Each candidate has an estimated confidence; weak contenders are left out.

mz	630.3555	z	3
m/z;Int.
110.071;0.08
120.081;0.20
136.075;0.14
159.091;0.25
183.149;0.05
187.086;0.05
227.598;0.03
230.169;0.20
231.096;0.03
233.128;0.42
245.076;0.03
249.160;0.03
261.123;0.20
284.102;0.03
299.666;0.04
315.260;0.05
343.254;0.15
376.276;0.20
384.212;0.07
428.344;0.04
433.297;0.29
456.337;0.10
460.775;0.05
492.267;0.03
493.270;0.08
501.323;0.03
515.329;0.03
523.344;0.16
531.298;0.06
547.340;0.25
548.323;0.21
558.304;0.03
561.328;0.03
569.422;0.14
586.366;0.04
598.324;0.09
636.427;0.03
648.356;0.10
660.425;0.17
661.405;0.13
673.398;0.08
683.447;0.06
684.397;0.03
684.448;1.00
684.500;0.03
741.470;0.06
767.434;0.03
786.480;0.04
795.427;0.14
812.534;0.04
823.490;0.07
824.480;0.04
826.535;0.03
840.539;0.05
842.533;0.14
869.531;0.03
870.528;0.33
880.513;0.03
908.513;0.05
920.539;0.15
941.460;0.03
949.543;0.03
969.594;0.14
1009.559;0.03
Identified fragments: 376.276 y1 +K(+229.16), 523.344 y2 +F, 636.427 y3 +L, 561.328 b3 +(+229.16)-MLS, 648.356 b4 +S, 795.427 b5 +F, 908.513 b6 +L, 1009.559 b7 +T, 767.434 a5, 880.513 a6, 120.081 immonium F, 230.169 cleaved tag
Match: (+229.16)-MLSSFLTEDLFK(+229.16)
Reliability: high, 90%
Also possible: none in contention
Mods: a TMT 6/10/11-plex tag on the N-terminus and a TMT 6/10/11-plex tag on K12
Calculated monoisotopic mass: 1888.0422 Da
Bond coverage: 8 of 11
Source protein: Aminopeptidase N (Anpep, P97449)
Protein positions: 485-496
Neutral mass: 1888.045 Da
Residues whose order the peaks leave open: M1-S3, E8-D9

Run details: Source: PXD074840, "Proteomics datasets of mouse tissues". Organism of origin: Mus musculus. Sample details: strain: C57BL/6N; sex: male and female mixed in TMT set. Enzymatic digestion was performed using trypsin. Note that the data were acquired on Orbitrap Exploris 240 with HCD fragmentation.